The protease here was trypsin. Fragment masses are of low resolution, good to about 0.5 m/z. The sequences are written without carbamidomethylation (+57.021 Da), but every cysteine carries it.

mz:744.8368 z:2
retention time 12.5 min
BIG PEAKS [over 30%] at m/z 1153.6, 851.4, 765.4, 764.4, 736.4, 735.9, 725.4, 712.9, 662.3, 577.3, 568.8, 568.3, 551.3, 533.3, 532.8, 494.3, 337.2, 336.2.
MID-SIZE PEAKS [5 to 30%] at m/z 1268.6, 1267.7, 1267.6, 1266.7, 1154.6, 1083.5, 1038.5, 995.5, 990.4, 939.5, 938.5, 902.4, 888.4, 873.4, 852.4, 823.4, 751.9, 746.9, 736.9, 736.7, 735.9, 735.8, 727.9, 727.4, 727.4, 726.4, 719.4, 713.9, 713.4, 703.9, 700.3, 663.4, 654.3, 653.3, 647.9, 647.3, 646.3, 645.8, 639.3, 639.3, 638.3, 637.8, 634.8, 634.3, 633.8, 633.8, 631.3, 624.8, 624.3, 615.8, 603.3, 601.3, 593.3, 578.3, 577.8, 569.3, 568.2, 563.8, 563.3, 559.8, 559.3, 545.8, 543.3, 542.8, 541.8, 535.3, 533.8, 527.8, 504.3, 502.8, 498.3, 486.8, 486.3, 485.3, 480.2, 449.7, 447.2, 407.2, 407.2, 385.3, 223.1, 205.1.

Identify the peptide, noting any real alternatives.
DIRDTYSSGSALGM[+15.9949]
Est. probability: 99%

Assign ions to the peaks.
y3 = 336.2 | b11²⁺ = 577.3 | b6 = 764.4 | y6 = 551.3 | precursor-H2O²⁺ = 735.9 | b11 = 1153.6 | b13²⁺ = 662.3 | b7 = 851.4 | y8 = 725.4 | y5 = 494.3 | b8 = 938.5 | y7 = 638.3 | b11 iso1 = 1154.6 | y4 = 407.2 | b12 = 1266.7 | b7 iso1 = 852.4 | y2-H2O = 205.1 | b5 = 601.3 | y9 = 888.4 | b9 = 995.5 | b12 iso1 = 1267.6 | y2 = 223.1 | b3 = 385.3 | y7 iso1 = 639.3

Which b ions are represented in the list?
b3, b5, b6, b7, b8, b9, b11, b12 and b13.

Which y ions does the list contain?
y2, y3, y4, y5, y6, y7, y8 and y9.

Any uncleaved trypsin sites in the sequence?
1: after R3.

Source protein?
Vacuolar protein sorting/targeting protein VPS10 (PEP1, P32319), residues 1110 to 1123 (shared; other genes: 3).